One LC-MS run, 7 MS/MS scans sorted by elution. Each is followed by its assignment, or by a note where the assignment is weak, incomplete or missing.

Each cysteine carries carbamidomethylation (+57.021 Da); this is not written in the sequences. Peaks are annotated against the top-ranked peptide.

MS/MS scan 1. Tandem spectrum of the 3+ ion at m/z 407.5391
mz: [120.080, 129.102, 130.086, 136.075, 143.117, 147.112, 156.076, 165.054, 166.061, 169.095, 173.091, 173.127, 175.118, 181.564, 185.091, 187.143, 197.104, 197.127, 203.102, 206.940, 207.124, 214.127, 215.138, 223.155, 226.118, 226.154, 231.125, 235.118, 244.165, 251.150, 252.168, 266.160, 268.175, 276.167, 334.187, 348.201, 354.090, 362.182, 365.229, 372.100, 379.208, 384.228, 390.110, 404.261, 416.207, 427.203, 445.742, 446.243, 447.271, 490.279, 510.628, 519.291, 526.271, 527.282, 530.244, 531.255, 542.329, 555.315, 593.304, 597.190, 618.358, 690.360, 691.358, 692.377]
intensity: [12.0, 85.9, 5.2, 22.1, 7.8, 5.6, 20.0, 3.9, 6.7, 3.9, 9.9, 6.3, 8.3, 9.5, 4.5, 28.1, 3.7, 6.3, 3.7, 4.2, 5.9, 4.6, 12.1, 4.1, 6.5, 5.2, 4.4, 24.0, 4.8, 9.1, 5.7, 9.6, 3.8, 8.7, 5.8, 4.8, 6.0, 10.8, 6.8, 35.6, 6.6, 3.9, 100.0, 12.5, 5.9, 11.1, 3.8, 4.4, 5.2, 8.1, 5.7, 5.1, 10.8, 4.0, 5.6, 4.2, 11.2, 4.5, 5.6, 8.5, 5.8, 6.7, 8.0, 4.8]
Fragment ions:
593.304 y5
690.360 y6 +P
214.127 b2 +GR
173.091 b3^2 +M
416.207 b4 +A
530.244 b5 +N
197.104 b2-NH3
136.075 imm. Y
691.358 y6 13C
Best hit: GRMANPARSPY as its M+1 isotope (0.75)

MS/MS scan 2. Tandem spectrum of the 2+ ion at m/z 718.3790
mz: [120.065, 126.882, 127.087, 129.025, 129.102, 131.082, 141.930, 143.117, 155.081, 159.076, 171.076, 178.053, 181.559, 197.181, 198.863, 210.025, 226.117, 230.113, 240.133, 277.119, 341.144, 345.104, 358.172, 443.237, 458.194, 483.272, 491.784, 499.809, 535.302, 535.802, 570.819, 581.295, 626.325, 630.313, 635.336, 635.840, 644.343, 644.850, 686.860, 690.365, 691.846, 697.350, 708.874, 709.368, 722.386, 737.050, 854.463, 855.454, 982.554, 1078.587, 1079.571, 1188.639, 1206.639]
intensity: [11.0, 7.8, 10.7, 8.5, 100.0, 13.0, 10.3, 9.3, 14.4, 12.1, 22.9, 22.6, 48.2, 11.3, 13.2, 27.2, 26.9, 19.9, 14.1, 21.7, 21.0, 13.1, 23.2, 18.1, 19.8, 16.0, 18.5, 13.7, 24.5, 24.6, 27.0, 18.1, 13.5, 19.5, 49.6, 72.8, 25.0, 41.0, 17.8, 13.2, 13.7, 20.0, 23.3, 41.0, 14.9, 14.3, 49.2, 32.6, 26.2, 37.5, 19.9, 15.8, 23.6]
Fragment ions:
581.295 y5
230.113 b2 +TQ
443.237 b4 +GR
854.463 b7 +WPK
982.554 b8 +K
491.784 b8^2
535.302 b9^2 +S
570.819 b10^2 +A
635.336 b11^2 +E
277.119 y2-H2O
483.272 b8-NH3^2
626.325 b11-H2O^2
708.874 prec-H2O^2
709.368 prec-NH3^2
535.802 b9^2 13C
635.840 b11^2 13C
Best hit: TQGRWPKKSAEF as its M+1 isotope (0.99)
Modified residues: none; Share of listed intensity explained: 37%; Protein match: Large ribosomal subunit protein uL22 (RPL17, P18621)

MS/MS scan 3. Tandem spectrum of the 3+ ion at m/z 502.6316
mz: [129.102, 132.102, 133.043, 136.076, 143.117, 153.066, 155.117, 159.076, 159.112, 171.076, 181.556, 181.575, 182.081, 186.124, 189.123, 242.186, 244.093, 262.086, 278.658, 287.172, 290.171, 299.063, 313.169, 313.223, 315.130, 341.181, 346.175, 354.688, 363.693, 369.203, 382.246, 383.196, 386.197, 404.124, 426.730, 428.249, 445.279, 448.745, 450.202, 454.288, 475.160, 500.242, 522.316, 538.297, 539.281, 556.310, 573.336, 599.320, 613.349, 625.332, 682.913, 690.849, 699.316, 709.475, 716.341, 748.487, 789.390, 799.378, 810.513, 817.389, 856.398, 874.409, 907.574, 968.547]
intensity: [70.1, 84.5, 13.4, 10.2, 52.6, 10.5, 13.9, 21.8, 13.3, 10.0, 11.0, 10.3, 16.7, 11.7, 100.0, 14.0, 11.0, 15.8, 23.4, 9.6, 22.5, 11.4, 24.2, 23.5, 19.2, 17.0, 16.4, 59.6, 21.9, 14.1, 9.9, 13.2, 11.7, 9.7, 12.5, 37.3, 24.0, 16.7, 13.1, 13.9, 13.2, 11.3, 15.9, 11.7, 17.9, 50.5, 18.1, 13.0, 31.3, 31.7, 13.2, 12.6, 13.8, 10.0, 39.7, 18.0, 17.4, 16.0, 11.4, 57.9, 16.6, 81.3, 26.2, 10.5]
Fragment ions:
132.102 y1 +L
709.475 y6
810.513 y7 +T
907.574 y8 +P
454.288 y8^2
500.242 b6
599.320 b7 +V
445.279 y8-H2O^2
Best hit: AAGKGDVPTKRPPVL (0.90)
Modified residues: none; Share of listed intensity explained: 13%; Protein match: Large ribosomal subunit protein eL8 (RPL7A, P62424)

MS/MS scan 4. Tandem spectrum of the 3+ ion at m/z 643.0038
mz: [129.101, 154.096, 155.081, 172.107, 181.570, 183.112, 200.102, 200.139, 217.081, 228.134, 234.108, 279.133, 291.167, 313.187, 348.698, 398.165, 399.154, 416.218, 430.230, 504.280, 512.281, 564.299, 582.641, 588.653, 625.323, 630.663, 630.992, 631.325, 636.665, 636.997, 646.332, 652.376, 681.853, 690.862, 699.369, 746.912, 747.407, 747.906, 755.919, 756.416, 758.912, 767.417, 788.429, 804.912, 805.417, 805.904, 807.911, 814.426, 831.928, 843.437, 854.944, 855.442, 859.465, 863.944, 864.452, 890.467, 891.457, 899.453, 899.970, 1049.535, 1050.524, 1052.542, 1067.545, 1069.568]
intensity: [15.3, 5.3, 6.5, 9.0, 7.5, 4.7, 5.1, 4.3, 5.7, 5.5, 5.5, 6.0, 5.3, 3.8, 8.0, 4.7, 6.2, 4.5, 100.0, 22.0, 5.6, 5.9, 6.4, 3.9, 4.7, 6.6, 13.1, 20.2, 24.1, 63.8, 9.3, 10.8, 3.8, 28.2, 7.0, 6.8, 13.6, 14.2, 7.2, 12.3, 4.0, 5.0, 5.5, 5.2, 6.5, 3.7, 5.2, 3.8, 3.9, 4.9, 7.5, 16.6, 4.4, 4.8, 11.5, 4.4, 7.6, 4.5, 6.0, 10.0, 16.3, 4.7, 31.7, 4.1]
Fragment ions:
279.133 y2 +PY
646.332 y5 +PRN
859.465 y7 +GR
430.230 y7^2
699.369 y12^2
755.919 y13^2 +L
863.944 y15^2 +TD
899.453 y16^2 +A
200.102 b2 +QA
1067.545 b10
767.417 b14^2
690.862 y12-NH3^2
746.912 y13-H2O^2
747.407 y13-NH3^2
804.912 y14-NH3^2
854.944 y15-H2O^2
855.442 y15-NH3^2
890.467 y16-H2O^2
398.165 b4-H2O
399.154 b4-NH3
1049.535 b10-H2O
1050.524 b10-NH3
758.912 b14-NH3^2
864.452 b16-NH3^2
172.107 a2
636.665 prec-H2O^3
636.997 prec-NH3^3
217.081 int. TD
747.906 y13-NH3^2 13C
756.416 y13^2 13C
805.417 y14-NH3^2 13C
Best hit: QATDLPARVDGRPRNPY as its M+1 isotope (0.99)
Modified residues: none; Share of listed intensity explained: 67%; Protein match: Regulating synaptic membrane exocytosis protein 1 (RIMS1, Q86UR5)

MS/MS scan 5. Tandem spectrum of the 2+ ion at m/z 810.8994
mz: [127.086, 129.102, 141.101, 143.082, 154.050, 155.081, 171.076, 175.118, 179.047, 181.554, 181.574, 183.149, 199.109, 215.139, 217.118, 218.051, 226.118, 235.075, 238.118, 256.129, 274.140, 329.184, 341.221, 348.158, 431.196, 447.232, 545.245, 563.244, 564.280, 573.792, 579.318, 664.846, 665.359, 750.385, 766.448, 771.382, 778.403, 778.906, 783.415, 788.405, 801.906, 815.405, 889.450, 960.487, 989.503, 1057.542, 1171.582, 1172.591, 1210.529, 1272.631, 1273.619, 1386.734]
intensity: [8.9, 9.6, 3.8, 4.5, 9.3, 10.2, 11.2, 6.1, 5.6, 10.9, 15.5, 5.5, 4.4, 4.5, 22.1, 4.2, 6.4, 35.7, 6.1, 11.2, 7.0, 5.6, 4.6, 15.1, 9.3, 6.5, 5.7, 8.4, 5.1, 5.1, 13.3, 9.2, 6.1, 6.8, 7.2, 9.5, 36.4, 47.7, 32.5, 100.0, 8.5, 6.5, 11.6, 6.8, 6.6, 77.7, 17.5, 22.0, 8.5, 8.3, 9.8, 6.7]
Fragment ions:
788.405 y7
889.450 y8 +T
960.487 y9 +A
1057.542 y10 +P
1171.582 y11 +N
1272.631 y12 +T
235.075 b2 +SM[Oxidation]
348.158 b3 +L
563.244 b5 +TN
771.382 y7-NH3
171.076 b2-CH4SO
431.196 b4-H2O
199.109 int. TP
215.139 int. LT
329.184 int. LTN
1172.591 y11 13C
Best hit: SM[Oxidation]LTNPATPPARGQY as its M+1 isotope (0.99)
Modified residues: oxidation on M2; Share of listed intensity explained: 48%; Protein match: PiggyBac transposable element-derived protein 5 (PGBD5, Q8N414)

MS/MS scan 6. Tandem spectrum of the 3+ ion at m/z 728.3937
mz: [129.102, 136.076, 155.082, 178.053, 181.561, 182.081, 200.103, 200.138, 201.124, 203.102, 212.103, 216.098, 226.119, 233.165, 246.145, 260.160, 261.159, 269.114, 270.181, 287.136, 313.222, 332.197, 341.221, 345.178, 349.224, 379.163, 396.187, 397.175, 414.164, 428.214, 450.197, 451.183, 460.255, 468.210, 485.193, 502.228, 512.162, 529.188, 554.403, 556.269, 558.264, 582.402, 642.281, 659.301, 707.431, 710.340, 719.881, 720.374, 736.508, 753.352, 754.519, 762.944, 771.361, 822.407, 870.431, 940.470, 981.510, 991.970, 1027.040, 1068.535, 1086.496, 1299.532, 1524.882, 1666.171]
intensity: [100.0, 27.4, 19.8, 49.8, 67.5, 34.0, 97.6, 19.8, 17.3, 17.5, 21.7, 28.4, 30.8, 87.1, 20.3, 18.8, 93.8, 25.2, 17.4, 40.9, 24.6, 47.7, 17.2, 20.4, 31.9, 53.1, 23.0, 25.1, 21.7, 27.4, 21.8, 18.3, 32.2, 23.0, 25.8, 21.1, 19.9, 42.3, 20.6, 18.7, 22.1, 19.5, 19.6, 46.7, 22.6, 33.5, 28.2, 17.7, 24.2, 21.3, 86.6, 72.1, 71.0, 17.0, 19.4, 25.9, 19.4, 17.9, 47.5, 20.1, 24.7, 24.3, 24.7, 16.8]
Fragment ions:
246.145 y2 +NL
659.301 y6
200.138 b2 +KA
313.222 b3 +I
554.403 b5 +KI
754.519 b7 +TV
1524.882 b14
762.944 b14^2
642.281 y6-NH3
736.508 b7-H2O
Best hit: KAIKITVPKQSDSQPNSDNL (0.90)
Modified residues: none; Share of listed intensity explained: 17%; Protein match: Pleckstrin homology domain-containing family A member 1 (PLEKHA1, Q9HB21)

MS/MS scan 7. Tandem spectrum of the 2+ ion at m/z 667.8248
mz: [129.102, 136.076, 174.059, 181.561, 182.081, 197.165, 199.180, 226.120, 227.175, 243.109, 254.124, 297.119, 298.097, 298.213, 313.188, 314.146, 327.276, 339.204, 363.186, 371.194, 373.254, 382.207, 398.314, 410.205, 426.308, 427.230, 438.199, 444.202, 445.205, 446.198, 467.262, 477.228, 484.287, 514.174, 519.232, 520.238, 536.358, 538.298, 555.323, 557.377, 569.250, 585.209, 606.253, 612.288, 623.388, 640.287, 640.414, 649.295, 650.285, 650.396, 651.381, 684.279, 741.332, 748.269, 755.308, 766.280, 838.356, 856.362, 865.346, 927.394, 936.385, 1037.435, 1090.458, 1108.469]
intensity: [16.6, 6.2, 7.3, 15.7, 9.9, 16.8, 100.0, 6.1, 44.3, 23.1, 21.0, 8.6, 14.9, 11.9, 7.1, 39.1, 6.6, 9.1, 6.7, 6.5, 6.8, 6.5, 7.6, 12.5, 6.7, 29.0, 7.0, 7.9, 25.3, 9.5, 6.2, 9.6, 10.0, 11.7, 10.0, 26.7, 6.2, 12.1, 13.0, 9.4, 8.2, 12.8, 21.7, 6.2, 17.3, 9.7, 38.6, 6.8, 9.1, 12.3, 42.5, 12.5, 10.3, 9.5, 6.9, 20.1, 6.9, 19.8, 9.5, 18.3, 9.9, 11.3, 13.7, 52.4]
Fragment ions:
182.081 y1 +Y
606.253 y5
766.280 y6 +C
865.346 y7 +V
936.385 y8 +A
1037.435 y9 +T
1108.469 y10 +A
227.175 b2 +II
298.213 b3 +A
748.269 y6-H2O
1090.458 y10-H2O
199.180 a2
514.174 int. CHTD
136.076 imm. Y
Best hit: IIATAVCHTDAY (0.99)
Modified residues: only the fixed ones; Share of listed intensity explained: 33%; Protein match: Alcohol dehydrogenase class-3 (ADH5, P11766)

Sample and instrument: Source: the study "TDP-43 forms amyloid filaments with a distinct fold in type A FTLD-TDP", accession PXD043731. The sample is from Homo sapiens. Peptides were generated by digestion with chymotrypsin. Mass spectrometer Orbitrap Eclipse, fragmentation HCD.